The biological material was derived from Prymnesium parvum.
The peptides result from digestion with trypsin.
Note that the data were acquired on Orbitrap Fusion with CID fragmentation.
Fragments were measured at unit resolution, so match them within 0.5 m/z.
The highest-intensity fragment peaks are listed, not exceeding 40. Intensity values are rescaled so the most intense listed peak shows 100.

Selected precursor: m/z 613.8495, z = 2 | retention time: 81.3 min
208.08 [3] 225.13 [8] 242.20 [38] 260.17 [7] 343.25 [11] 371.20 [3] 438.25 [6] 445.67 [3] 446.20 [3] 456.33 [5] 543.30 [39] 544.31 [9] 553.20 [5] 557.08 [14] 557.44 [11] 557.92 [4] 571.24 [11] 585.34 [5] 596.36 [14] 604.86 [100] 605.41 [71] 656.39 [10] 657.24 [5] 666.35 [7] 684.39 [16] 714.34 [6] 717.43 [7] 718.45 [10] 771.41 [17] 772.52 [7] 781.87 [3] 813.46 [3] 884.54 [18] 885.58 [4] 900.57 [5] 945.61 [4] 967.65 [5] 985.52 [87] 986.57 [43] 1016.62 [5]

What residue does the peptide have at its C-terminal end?
K, lysine.

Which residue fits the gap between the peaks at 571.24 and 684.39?
The spacing of 113.15 matches leucine or isoleucine (L/I), whose residue mass is 113.08.

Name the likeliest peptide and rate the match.
IQTLDIPGEIK
Confidence: 99%

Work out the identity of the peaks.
[(260.17, "y2+"), (446.20, "y4+"), (543.30, "y5+"), (656.39, "y6+"), (771.41, "y7+"), (884.54, "y8+"), (985.52, "y9+"), (557.44, "y10++"), (343.25, "b3+"), (456.33, "b4+"), (571.24, "b5+"), (684.39, "b6+"), (371.20, "y3-H2O+"), (225.13, "b2-NH3+"), (438.25, "b4-H2O+"), (553.20, "b5-H2O+"), (666.35, "b6-H2O+"), (242.20, "b2+ or y2-H2O+"), (604.86, "precursor-H2O++"), (544.31, "y5+ M+1"), (657.24, "y6+ M+1"), (772.52, "y7+ M+1"), (885.58, "y8+ M+1"), (986.57, "y9+ M+1")]

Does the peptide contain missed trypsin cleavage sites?
Zero missed sites.